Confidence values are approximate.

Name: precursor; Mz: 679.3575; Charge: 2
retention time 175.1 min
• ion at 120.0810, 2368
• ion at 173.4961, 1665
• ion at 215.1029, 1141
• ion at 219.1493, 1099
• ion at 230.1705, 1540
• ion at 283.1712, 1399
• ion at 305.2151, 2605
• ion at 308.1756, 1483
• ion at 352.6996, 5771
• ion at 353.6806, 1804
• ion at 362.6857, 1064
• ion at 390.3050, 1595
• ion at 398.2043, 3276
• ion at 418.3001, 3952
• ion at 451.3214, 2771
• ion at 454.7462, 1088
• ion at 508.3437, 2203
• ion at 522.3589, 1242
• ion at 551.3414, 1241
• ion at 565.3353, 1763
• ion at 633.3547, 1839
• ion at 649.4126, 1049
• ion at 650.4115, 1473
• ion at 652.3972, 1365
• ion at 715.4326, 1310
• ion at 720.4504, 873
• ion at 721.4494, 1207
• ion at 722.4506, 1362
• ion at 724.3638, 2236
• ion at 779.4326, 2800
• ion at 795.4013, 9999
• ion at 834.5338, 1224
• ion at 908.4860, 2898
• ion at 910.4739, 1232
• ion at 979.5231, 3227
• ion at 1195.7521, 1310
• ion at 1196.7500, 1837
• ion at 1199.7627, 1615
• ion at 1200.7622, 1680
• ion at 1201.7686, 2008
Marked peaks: 724.3638 -> b4 | 795.4013 -> b5 | 908.4860 -> b6 | 979.5231 -> b7 | 215.1029 -> y2-17 | 120.0810 -> F immonium | 305.2151 -> tag ion
Putative peptide: (+304.21)-TASC(+57.02)ALAFVN (0.80); alternatively something else (0.20)
Precursor neutral mass: 1356.700 Da

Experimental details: The sample was taken from Mus musculus. Proteins were proteolysed with trypsin. MS/MS on Orbitrap Fusion, fragmentation by HCD.